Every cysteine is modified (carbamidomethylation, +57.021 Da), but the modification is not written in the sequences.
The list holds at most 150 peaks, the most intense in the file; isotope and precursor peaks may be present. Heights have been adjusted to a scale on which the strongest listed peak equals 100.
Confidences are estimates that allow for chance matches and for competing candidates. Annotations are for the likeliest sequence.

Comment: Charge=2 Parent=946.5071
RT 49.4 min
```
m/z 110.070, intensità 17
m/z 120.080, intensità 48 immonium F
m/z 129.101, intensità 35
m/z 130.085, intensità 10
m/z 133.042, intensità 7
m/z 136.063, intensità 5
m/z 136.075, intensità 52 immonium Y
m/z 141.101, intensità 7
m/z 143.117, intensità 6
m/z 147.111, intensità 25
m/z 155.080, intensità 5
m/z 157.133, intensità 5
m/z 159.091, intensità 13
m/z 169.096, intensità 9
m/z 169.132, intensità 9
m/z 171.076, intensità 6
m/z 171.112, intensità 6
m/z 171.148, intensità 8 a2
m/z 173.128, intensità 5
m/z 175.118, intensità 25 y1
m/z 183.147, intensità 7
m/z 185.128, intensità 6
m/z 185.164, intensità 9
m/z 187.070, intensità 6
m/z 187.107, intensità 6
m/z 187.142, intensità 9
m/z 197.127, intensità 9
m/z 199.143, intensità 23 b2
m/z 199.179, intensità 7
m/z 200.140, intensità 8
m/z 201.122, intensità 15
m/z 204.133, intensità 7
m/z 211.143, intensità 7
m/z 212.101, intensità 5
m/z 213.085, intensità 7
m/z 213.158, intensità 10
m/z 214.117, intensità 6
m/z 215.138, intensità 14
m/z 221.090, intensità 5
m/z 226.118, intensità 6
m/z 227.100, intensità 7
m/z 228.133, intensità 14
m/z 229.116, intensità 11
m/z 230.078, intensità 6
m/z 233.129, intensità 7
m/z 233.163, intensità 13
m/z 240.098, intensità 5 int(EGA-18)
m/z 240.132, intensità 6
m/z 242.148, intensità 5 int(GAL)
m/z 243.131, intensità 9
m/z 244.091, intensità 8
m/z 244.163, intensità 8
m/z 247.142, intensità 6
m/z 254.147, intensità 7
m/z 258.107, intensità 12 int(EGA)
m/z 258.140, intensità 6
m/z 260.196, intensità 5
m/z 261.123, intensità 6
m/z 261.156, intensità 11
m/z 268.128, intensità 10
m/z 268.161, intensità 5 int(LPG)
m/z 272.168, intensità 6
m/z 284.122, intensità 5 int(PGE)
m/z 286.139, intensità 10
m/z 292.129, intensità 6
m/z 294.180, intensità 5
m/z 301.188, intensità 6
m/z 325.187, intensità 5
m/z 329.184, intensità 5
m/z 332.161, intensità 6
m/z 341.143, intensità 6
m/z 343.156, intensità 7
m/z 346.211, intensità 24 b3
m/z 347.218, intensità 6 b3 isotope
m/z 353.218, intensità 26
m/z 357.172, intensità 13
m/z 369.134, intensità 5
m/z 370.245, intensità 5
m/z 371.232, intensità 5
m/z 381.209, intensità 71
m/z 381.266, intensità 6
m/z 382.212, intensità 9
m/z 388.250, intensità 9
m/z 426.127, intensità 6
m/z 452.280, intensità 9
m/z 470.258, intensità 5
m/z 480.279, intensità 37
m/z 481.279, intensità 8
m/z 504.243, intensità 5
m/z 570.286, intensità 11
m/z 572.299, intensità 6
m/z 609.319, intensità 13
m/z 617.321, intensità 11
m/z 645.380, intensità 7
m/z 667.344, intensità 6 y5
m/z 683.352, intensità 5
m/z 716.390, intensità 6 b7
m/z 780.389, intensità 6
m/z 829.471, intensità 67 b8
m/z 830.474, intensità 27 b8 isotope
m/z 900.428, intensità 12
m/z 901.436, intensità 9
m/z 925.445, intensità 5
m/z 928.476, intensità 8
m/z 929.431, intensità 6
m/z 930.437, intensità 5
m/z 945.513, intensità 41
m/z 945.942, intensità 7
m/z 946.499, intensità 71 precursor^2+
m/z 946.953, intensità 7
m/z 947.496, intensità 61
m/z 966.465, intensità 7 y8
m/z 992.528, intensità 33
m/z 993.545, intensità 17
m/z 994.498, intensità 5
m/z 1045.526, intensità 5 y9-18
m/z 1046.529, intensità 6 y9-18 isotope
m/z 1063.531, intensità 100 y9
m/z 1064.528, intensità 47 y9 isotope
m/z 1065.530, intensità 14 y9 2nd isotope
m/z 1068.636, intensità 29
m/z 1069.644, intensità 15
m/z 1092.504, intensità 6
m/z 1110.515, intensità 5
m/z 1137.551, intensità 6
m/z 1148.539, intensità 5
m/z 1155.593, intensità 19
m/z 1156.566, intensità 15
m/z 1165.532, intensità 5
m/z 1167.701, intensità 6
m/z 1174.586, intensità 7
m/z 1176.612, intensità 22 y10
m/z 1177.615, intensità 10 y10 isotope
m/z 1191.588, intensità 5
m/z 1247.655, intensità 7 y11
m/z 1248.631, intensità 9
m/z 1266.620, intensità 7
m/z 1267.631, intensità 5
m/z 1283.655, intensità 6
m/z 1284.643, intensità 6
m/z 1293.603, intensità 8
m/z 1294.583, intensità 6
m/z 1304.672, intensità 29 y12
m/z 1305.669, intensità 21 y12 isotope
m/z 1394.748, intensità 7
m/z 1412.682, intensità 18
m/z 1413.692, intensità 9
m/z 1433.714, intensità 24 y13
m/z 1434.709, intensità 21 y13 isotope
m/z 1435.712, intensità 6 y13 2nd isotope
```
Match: VVFIEGALPGELVTYER
Chance of being right: 0.99
Formula: C88H138N20O26
Error: -5.0 ppm
Backbone bonds with an ion: 10 of 16
Neutral mass: 1891.000 Da
Residues the ladder does not order: G10-L12, V13-E16

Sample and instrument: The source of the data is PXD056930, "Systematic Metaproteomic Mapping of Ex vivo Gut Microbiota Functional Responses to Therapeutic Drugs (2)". Ex vivo fecal microbiota cultured with drugs; proteins trypsin-digested; label-free nanoLC-MS/MS on C18 tip column, 1 h gradient, Orbitrap Exploris 480, DDA top-15 HCD. The digest was prepared with trypsin. MS2 spectra: HCD, acquired on Orbitrap Exploris 480.